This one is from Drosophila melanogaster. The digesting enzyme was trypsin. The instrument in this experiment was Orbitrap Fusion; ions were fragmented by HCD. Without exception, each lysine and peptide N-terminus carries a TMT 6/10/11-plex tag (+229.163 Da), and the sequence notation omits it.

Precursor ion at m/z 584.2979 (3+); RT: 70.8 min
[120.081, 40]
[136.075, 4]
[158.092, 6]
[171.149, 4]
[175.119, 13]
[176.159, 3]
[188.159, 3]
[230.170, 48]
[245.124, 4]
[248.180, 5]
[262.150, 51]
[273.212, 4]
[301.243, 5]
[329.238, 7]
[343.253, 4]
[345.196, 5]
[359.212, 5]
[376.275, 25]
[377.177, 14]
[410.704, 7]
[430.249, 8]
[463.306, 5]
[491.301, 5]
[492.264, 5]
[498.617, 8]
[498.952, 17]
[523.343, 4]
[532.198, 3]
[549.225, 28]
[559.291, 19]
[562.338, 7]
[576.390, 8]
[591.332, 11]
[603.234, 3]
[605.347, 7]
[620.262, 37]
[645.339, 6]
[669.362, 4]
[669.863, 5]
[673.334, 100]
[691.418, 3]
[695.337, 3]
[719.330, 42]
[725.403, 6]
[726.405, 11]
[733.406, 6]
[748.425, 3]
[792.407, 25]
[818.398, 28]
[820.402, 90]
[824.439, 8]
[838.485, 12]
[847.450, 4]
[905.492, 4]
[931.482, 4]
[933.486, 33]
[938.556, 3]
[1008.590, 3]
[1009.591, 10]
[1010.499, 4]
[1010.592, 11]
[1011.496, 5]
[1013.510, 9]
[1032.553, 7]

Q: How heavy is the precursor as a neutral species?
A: 1749.872 Da, i.e. (m/z − 1.00728) × 3.

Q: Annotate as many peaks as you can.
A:
120.08: F immonium
158.09: y(1)-NH3
175.12: y(1)
230.17: cleaved tag
245.12: y(2)-NH3
262.15: y(2)
359.21: b(1)
377.18: y(3)
430.25: b(2)
532.20: y(5)-NH3
549.23: y(5)
559.29: b(3)
603.23: y(6)-NH3
620.26: y(6)
645.34: a(4)
673.33: b(4)
719.33: y(7)
792.41: a(5)
818.40: y(8)
820.40: b(5)
905.49: a(6)
931.48: y(9)
933.49: b(6)
1032.55: b(7)

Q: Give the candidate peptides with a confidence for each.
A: EAENFLVVAGDDSR 99%

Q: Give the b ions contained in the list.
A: b1, b2, b3, b4, b5, b6 and b7.

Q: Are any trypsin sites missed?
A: Missed cleavages: none.

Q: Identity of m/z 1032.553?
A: m/z 1032.553 is labelled b(7), which refers to the first 7 residues (EAENFLV), charge 1+.